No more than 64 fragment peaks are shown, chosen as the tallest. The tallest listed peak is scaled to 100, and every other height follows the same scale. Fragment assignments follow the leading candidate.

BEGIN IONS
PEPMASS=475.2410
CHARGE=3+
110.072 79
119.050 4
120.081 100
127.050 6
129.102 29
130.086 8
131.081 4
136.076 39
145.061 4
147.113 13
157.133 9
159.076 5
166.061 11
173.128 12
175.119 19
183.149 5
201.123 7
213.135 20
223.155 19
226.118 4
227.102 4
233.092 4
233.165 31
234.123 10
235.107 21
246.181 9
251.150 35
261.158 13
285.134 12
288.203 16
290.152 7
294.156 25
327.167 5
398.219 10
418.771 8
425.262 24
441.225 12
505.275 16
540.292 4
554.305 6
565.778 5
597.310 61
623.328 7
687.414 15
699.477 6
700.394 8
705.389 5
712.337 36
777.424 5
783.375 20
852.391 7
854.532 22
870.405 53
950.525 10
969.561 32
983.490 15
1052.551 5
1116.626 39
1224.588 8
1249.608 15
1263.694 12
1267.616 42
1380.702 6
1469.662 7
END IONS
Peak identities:
imm. H: 110.072
imm. F: 120.081
a1+: 129.102
int. SA-CO: 131.081
int. SA: 159.076
int. LS-CO: 173.128
y1+: 175.119
int. LS: 201.123
y3++: 213.135
int. HL-CO: 223.155
int. FL-CO: 233.165
int. HL: 251.150
int. FL: 261.158
int. HF: 285.134
y2+: 288.203
y5-H2O++: 290.152
b2+: 294.156
int. HFL: 398.219
y3+: 425.262
b3+: 441.225
y4+: 540.292
b4+: 554.305
y10++: 565.778
y5+: 597.310
b5-H2O+: 623.328
y6+: 712.337
y7+: 783.375
y8-H2O+: 852.391
y8+: 870.405
y9+: 983.490
y11+: 1267.616
Match: (carb)-LHFLSADGDHLR
Match probability: 0.85
Not ruled out: another sequence or form (prob. 0.15)
Elemental formula: C62H94N20O19
Calculated monoisotopic mass: 1422.7004 Da
Error: +0.5 ppm
Matched intensity: 66%
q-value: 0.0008
Protein's organism: Nematostella vectensis
Observed mass: 1422.701 Da
Order not shown by the fragments: none

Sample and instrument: The biological material was derived from Nematostella vectensis. The protease here was trypsin. Spectra from Q Exactive. Charge deconvolution was applied to those fragments whose charge was readable.